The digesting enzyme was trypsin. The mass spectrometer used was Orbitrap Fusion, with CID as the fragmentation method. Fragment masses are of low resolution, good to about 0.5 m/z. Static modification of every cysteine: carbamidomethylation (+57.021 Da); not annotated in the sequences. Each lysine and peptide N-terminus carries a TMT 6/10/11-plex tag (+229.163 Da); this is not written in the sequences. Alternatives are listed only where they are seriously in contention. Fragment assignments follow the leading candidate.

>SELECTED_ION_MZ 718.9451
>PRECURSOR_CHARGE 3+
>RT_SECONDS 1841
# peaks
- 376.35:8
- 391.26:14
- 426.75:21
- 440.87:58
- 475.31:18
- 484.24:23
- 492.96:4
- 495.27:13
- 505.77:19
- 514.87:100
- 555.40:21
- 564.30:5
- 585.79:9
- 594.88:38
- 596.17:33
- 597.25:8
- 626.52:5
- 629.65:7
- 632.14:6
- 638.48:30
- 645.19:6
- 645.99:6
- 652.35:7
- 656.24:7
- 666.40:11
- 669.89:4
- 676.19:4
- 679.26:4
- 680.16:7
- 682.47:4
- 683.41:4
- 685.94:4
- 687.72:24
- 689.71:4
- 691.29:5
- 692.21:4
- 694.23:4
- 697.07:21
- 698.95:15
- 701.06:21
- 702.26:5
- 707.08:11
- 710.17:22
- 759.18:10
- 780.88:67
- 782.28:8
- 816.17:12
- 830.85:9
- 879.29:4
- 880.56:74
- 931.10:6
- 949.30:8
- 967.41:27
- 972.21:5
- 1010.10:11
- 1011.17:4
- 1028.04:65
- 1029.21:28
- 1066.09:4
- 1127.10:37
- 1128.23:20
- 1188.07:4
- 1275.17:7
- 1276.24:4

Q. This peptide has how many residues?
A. 15 residues long.

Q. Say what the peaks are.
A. y3 +CCR at 495.27, y4 +T at 596.17, y5 +Y at 759.18, y6 +G at 816.17, y7 +D at 931.10, y8 +P at 1028.04, y8^2 at 514.87, y9^2 +C at 594.88, y10 +S at 1275.17, y10^2 at 638.48, y11^2 +V at 687.72, b3 +CDM(ox) at 652.35, b4^2 +E at 391.26, b5 +V at 880.56, b5^2 at 440.87, b6 +S at 967.41, b6^2 at 484.24, b7 +C at 1127.10, b7^2 at 564.30, b10^2 +PDG at 698.95, b12^2 +YT at 830.85, y8-H2O^2 at 505.77, y9-H2O^2 at 585.79, b6-H2O at 949.30, b7-H2O^2 at 555.40, b10-H2O^2 at 689.71, y4 13C at 597.25, y8 13C at 1029.21, b7 13C at 1128.23, y10 13C at 1276.24

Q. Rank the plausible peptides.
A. CDM(ox)EVSCPDGYTCCR
ID confidence: firm, 99%
Could also be: none

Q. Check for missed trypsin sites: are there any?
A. No, none.

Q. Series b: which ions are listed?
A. b3, b4, b5, b6, b7, b10 and b12.

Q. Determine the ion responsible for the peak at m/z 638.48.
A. Identity of m/z 638.48: y10^2 - the last 10 residues (SCPDGYTCCR), charge 2+.